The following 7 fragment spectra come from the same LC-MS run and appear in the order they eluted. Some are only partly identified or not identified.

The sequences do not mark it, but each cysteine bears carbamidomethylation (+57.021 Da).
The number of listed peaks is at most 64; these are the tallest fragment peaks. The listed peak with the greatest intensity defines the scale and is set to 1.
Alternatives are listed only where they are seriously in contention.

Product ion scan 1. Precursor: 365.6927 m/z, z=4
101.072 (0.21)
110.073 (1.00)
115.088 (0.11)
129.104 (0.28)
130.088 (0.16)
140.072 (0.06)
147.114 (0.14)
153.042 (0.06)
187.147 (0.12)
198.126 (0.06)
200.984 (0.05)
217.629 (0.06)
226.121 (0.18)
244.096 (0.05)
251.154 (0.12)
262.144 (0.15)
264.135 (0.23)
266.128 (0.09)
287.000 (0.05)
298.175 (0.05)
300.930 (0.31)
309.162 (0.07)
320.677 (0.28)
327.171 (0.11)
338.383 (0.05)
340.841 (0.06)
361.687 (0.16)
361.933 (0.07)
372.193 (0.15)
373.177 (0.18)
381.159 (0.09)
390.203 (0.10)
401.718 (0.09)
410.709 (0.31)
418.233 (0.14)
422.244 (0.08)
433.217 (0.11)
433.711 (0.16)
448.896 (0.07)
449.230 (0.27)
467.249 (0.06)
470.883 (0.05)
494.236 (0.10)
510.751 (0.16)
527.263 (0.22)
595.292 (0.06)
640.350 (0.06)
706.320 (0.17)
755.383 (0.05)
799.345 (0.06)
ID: PQTIHQDIHQDK
Assignment confidence: 0.99
Competing matches: none
Bond coverage: 9 of 11
Ions assigned: 101.072 immonium Q; 110.073 immonium H; 129.104 y1-H2O; 130.088 y1-NH3; 147.114 y1; 198.126 a2; 226.121 b2; 244.096 int QD; 251.154 int IH; 262.144 y2; 264.135 y4²⁺; 266.128 int HQ; 309.162 b3-H2O; 320.677 y5²⁺; 327.171 b3; 340.841 y8³⁺; 372.193 y3-H2O; 373.177 y3-NH3; 381.159 int HQD; 390.203 y3; 410.709 b7²⁺; 422.244 b4-H2O; 433.217 y7-H2O²⁺; 433.711 y7-NH3²⁺; 467.249 b8²⁺; 510.751 y8²⁺; 527.263 y4; 640.350 y5; 755.383 y6

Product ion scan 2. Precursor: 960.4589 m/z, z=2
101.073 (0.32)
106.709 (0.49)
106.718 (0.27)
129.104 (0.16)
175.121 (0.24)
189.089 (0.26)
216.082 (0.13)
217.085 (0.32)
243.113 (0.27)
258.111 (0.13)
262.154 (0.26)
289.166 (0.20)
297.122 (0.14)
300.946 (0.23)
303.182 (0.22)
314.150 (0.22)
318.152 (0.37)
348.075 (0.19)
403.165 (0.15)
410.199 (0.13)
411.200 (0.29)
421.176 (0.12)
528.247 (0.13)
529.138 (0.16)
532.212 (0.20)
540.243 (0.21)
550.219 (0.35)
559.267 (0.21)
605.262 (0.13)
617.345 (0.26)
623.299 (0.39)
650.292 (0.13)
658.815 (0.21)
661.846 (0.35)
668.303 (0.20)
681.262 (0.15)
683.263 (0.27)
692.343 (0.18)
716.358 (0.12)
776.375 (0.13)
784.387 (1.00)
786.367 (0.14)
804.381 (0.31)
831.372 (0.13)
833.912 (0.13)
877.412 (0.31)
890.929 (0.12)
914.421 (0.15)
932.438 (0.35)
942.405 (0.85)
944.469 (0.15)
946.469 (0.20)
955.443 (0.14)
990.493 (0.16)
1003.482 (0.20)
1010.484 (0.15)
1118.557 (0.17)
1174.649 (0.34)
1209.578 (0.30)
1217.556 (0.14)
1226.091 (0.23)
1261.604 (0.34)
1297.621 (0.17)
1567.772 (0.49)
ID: unidentified

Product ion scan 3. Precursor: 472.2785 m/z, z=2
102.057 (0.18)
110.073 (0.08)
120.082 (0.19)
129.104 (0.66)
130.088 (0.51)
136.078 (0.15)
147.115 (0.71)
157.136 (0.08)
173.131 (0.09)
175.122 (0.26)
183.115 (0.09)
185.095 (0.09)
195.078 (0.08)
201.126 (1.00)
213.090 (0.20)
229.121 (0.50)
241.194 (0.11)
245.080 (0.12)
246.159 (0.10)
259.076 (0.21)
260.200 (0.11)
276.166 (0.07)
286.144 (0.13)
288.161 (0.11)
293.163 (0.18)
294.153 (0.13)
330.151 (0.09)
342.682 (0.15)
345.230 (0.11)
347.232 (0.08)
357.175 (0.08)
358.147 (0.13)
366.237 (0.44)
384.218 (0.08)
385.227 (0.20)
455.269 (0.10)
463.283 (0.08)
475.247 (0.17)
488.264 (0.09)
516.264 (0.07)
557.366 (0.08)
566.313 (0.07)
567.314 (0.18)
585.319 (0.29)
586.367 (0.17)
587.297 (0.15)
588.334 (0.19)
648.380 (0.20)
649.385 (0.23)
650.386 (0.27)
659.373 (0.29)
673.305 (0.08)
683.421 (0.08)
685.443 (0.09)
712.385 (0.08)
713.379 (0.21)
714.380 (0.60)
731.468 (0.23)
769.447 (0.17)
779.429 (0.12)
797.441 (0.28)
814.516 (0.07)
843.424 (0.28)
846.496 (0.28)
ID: PDFRAPLK
Assignment confidence: 0.98
Competing matches: none
Bond coverage: 6 of 7
Organism: Carnobacterium maltaromaticum
Ions assigned: 120.082 immonium F; 129.104 y1-H2O; 130.088 y1-NH3; 147.115 y1; 185.095 a2; 195.078 b2-H2O; 213.090 b2; 260.200 y2; 294.153 b5²⁺; 342.682 b6²⁺; 366.237 y6²⁺; 516.264 b4; 587.297 b5; 731.468 y6; 769.447 a7; 779.429 b7-H2O; 797.441 b7; 846.496 y7

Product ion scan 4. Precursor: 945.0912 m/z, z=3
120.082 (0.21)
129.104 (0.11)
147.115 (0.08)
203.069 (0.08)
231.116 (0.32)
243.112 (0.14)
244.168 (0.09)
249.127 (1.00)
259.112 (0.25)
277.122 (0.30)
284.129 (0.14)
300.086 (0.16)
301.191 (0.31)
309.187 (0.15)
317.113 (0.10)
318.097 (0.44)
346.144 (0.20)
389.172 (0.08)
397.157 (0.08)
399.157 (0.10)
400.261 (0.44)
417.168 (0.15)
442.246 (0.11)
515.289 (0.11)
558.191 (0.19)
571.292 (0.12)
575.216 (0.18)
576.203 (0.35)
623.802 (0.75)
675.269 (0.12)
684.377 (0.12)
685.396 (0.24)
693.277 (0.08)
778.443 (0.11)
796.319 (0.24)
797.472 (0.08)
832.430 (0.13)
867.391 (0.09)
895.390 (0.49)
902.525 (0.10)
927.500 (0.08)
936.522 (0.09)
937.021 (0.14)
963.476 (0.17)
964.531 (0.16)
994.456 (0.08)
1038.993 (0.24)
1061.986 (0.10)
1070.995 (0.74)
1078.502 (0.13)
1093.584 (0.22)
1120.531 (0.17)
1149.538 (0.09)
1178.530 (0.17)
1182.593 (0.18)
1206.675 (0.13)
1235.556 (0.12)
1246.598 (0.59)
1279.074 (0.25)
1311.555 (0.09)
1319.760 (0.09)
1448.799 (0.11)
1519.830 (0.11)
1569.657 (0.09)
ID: EFSN(+0.98)DVPTETHDDVPADMM(+15.99)GLDVGPK
Assignment confidence: 0.85
Competing matches: none
Bond coverage: 15 of 25
Organism: Carnobacterium maltaromaticum
Ions assigned: 120.082 immonium F; 129.104 y1-H2O; 147.115 y1; 203.069 int SN(+0.98); 244.168 y2; 249.127 a2; 259.112 b2-H2O; 277.122 b2; 284.129 int PAD; 300.086 int SN(+0.98)D-H2O; 301.191 y3; 318.097 int SN(+0.98)D; 346.144 b3-H2O; 400.261 y4; 417.168 int SN(+0.98)DV; 515.289 y5; 576.203 b5-H2O; 623.802 y12²⁺; 675.269 b6-H2O; 685.396 y7; 693.277 b6; 832.430 y8; 963.476 y9; 1038.993 y20-CH4SO²⁺; 1061.986 y20-H2O²⁺; 1070.995 y20²⁺; 1078.502 y10; 1120.531 y21²⁺; 1149.538 y11; 1182.593 y12-CH4SO; 1235.556 y23²⁺; 1246.598 y12; 1279.074 y24²⁺; 1569.657 b14-H2O

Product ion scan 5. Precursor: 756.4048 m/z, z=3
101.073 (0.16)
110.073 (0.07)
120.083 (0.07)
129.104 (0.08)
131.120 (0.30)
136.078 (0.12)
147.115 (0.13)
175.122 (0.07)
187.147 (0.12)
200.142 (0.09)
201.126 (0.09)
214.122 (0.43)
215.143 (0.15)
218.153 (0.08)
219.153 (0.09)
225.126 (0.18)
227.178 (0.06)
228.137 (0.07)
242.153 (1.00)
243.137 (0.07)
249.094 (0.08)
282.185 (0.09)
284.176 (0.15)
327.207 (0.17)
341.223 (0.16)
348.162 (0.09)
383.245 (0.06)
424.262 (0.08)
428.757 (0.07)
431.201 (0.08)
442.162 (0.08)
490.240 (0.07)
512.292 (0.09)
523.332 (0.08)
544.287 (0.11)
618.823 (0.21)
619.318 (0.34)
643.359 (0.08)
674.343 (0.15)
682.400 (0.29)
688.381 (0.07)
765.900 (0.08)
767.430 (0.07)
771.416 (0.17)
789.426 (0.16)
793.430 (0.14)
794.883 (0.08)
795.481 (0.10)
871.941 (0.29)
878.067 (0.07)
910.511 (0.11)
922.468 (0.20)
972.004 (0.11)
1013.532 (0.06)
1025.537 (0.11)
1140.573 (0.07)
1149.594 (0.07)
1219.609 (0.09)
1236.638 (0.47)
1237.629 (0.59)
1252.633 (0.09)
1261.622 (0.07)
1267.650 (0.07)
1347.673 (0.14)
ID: LQVTVM(+15.99)TIQPNDDIGLEVHK at M+1
Assignment confidence: 0.50
Competing matches: LQVTVM(+15.99)TIQPN(+0.98)DDIGLEVHK [0.35]
A deamidated peptide is hard to tell from a heavier isotope of the unmodified one.
Organism: Carnobacterium maltaromaticum
Ions assigned for the first candidate: 101.073 immonium Q; 110.073 immonium H; 129.104 y1-H2O; 147.115 y1; 187.147 int TI-CO; 200.142 int QV-CO; 201.126 int VT; 215.143 int TI; 225.126 b2-NH3; 228.137 int QV; 242.153 b2; 243.137 int LE; 249.094 int M(+15.99)T; 284.176 y2; 341.223 b3; 348.162 int TVM(+15.99); 383.245 y3; 424.262 b4-H2O; 442.162 int PNDD; 490.240 int M(+15.99)TIQ; 512.292 y4; 523.332 b5-H2O; 618.823 y11²⁺; 674.343 y12-NH3²⁺; 682.400 y6; 688.381 b6; 771.416 b7-H2O; 789.426 b7; 795.481 y7; 910.511 y8; 1025.537 y9; 1219.609 y11-NH3; 1236.638 y11; 1347.673 y12-NH3

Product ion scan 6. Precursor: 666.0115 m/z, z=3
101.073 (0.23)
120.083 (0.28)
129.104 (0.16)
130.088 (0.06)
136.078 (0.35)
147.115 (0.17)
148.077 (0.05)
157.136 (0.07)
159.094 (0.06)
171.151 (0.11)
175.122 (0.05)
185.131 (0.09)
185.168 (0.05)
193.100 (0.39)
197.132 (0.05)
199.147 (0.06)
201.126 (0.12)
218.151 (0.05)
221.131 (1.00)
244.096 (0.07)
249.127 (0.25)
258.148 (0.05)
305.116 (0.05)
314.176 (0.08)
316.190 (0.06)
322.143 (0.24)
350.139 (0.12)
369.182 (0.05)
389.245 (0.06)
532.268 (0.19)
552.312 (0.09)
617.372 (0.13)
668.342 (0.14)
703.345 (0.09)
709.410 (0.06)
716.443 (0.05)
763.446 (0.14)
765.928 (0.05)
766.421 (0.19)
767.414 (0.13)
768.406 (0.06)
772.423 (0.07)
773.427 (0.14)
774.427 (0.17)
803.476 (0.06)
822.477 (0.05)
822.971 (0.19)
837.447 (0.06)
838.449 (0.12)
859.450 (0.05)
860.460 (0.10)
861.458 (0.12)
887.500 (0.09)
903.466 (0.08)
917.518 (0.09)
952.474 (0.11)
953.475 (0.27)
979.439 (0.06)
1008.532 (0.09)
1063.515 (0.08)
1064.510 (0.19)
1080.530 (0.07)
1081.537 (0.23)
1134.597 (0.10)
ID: TFHGGTSSFGVNSVTEVLR at M+1
Assignment confidence: 0.90
Competing matches: none
Bond coverage: 7 of 18
Organism: Carnobacterium maltaromaticum
Ions assigned: 120.083 immonium F; 175.122 y1; 221.131 a2; 249.127 b2; 322.143 int SSF; 617.372 y5; 716.443 y6; 768.406 y15-NH3²⁺; 803.476 y7; 917.518 y8; 979.439 b10

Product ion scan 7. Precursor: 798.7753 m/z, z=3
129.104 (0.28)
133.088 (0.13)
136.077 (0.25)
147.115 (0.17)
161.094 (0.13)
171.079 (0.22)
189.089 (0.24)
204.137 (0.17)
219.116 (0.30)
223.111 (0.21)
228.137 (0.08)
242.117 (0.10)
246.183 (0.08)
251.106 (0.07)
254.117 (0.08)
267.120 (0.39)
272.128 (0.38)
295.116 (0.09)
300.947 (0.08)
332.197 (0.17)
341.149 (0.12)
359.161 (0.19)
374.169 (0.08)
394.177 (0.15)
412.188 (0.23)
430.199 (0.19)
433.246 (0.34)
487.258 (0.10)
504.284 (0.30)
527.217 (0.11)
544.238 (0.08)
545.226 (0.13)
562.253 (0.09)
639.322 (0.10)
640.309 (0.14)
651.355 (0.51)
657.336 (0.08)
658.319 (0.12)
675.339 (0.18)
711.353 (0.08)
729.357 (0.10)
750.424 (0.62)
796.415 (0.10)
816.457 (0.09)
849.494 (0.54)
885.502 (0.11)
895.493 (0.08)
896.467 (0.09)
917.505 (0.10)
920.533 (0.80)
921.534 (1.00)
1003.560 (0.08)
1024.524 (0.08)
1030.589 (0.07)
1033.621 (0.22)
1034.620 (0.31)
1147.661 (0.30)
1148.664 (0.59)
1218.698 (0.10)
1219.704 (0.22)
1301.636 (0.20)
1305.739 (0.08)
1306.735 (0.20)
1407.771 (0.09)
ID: SYSASKPEEIGLKDGDLPIFVK at M+1
Assignment confidence: 0.45
Competing matches: none
Ions assigned: 129.104 y1-H2O; 136.077 immonium Y; 147.115 y1; 223.111 a2; 246.183 y2; 251.106 b2; 885.502 y16²⁺; 1003.560 y9

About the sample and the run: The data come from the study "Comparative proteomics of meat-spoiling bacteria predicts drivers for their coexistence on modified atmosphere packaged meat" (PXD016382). Digestion: trypsin. Instrument and fragmentation method: Q Exactive HF-X, HCD.